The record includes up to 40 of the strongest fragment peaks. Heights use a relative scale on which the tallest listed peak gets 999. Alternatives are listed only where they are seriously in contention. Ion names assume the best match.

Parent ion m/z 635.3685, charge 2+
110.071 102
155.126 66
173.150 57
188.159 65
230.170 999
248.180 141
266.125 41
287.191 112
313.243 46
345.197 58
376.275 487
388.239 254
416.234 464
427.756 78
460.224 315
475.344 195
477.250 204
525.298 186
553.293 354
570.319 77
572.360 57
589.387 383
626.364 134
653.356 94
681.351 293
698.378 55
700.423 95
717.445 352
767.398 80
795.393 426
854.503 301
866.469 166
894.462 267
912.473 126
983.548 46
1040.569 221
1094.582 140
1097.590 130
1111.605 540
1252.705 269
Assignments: y1+ +K(+229.16) 376.28 | y2+ +V 475.34 | y3+ +N 589.39 | y4+ +Q 717.45 | y5+ +H 854.50 | y5++ 427.76 | y6+ +E 983.55 | b1+ +(+229.16)-G 287.19 | b2+ +E 416.23 | b3+ +H 553.29 | b4+ +Q 681.35 | b5+ +N 795.39 | b6+ +V 894.46 | y3-NH3+ 572.36 | y4-NH3+ 700.42 | a2+ 388.24 | a3+ 525.30 | a4+ 653.36 | a5+ 767.40 | a6+ 866.47 | precursor-H2O++ 626.36 | int. HQ 266.13 | imm. H 110.07 | cleaved tag 230.17
Best hit: (+229.16)-GEHQNVK(+229.16), 0.99
Modifications: a TMT 6/10/11-plex tag on the N-terminus and a TMT 6/10/11-plex tag on K7 | Monoisotopic mass: 1268.7243 Da | Precursor mass error: -1.4 ppm | Matched intensity: 70% | Bonds covered: 6 of 6 | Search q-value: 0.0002 | From protein: Molybdenum cofactor biosynthesis protein B (moaB, P65406) | Protein's organism: Staphylococcus aureus | Observed mass: 1268.722 Da | Order taken from the database: none

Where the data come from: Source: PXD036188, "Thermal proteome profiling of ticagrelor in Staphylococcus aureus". The sample was sourced from Staphylococcus aureus. Sample details: tmt mix: ticagrelor doses and temperatures (2D thermal proteome profiling). Digestion: trypsin. The mass spectrometer used for acquisition was Q Exactive.